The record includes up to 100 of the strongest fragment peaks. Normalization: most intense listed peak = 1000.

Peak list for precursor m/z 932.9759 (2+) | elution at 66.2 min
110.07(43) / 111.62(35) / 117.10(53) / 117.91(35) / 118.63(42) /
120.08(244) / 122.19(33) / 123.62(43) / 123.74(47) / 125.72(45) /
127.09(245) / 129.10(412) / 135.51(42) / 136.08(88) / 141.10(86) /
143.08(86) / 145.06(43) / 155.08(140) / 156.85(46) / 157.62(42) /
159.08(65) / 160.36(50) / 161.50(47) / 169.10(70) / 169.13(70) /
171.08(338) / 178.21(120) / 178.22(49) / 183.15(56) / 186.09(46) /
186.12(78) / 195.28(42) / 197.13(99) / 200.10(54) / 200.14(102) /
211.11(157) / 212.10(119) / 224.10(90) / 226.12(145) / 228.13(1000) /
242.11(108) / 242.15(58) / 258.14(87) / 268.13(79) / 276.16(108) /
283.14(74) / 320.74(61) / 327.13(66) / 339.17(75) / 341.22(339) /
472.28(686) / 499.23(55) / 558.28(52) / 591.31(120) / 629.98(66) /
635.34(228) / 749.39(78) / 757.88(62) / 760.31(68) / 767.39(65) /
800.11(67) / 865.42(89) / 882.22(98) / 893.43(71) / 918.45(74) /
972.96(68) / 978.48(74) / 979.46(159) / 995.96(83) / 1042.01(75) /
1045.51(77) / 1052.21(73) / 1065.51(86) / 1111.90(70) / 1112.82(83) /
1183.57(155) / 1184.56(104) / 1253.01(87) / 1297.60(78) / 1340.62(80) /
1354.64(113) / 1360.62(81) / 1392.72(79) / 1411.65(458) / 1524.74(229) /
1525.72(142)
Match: VQILGGNGFNTEYPVEK (prob. 99%)
Monoisotopic mass: 1863.9367 Da
Precursor error: +0.3 ppm
Share of listed intensity explained: 49%
Protein match: Medium-chain specific acyl-CoA dehydrogenase, mitochondrial (ACADM, P11310)
Residues: 373-389
Neutral mass: 1863.937 Da
Assigned peaks: b2 228.13 | y4 472.28 | y13 1411.65 | y1-H2O 129.10 | b3 341.22 | imm. F 120.08 | y14 1524.74 | y5 635.34 | y8 979.46 | b2-NH3 211.11 | y10 1183.57 | y12 1354.64 | y2 276.16 | a2 200.14 | int PV 197.13 | y7 865.42 | imm. Y 136.08 | y2-H2O 258.14 | y11 1297.60 | int PV-CO 169.13 | int QI 242.15

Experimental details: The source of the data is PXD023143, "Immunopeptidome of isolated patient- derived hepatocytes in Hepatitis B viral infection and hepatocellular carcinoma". The specimen is from Homo sapiens. Sample conditions: extract: HLA-I bound peptides (immunoprecipitation). No protease step here; the peptides were measured undigested. Recorded with HCD fragmentation (instrument: Orbitrap Fusion Lumos).